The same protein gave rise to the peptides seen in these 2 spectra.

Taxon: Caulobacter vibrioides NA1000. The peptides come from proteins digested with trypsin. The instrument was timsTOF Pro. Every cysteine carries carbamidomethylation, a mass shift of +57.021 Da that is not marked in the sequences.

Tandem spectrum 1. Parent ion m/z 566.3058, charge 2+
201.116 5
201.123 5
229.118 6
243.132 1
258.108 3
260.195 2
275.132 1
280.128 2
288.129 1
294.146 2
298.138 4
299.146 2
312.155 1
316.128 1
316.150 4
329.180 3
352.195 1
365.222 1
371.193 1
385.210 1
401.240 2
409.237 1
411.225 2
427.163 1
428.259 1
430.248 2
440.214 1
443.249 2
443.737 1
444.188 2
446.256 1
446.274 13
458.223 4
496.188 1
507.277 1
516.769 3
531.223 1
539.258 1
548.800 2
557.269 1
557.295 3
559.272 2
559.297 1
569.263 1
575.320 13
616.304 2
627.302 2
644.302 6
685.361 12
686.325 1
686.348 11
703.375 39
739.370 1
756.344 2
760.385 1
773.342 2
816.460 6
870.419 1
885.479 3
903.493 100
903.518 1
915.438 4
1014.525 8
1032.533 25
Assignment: VESIQEWLK
Confidence: confident, 99%
Annotation:
- a2, 201.123
- b2, 229.118
- int. QE, 258.108
- y2, 260.195
- b3-18, 298.138
- int. EW, 316.128
- b3, 316.150
- int. SIQ, 329.180
- y5(2+), 352.195
- int. IQE, 371.193
- b4-18, 411.225
- y7-18(2+), 443.249
- y7-17(2+), 443.737
- int. QEW, 444.188
- y3, 446.274
- int. ESIQ, 458.223
- y8(2+), 516.769
- int. IQEW, 557.269
- b5, 557.295
- y4, 575.320
- y5-18, 685.361
- b6, 686.325
- y5-17, 686.348
- y5, 703.375
- y6, 816.460
- y7-18, 885.479
- y7, 903.493
- y8-18, 1014.525
- y8, 1032.533

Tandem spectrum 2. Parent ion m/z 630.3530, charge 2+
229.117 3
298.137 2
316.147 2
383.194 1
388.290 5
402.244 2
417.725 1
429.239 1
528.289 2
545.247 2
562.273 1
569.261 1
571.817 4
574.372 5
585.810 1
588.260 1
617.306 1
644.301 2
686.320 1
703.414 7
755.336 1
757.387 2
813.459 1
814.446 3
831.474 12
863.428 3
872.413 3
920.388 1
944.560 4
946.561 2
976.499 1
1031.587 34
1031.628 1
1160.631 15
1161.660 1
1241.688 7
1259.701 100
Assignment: VESIQEWLKK
Confidence: confident, 99%
Annotation:
- b2, 229.117
- b3-18, 298.137
- b3, 316.147
- y3, 388.290
- b4, 429.239
- y9-18(2+), 571.817
- y4, 574.372
- y5, 703.414
- y6-18, 813.459
- y6-17, 814.446
- y6, 831.474
- b7, 872.413
- y7, 944.560
- y8, 1031.587
- y9, 1160.631
- precursor, 1259.701

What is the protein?
Small ribosomal subunit protein bS16 (rpsP, B8GVS9).

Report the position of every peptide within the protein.
VESIQEWLK (55-63), VESIQEWLKK (55-64).

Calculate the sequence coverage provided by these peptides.
The peptides include 10 of the 165 residues of the protein (6%).